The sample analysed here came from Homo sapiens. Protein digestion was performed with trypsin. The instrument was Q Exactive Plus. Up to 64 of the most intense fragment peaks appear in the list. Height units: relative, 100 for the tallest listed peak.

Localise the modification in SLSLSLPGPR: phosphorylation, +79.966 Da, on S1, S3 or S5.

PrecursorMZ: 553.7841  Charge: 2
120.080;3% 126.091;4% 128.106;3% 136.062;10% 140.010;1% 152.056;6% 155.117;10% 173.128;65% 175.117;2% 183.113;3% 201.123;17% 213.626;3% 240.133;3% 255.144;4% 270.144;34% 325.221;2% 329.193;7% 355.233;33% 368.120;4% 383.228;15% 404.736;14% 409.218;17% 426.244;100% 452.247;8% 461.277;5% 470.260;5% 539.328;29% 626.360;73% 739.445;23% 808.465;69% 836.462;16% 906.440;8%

Compatible with b2 at 201.123 and y8 at 906.440: S3. Not compatible: S1. Compatible with b3 at 368.120, y6 at 626.360 and y7 at 739.445: S3. Not compatible: S5. The modification resides on S3; written in full, SLS(+79.97)LSLPGPR.

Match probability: 99%
Assigned peaks:
y1: 175.117
y3: 329.193
y4: 426.244
y5: 539.328
y6: 626.360
y7: 739.445
y8: 906.440
b2: 201.123
b3: 368.120
y2-NH3: 255.144
y4-NH3: 409.218
y8-H3PO4: 808.465
y8-H3PO4++: 404.736
y9-H3PO4++: 461.277
b2-H2O: 183.113
b3-H3PO4: 270.144
b4-H3PO4: 383.228
b5-H3PO4: 470.260
a2: 173.128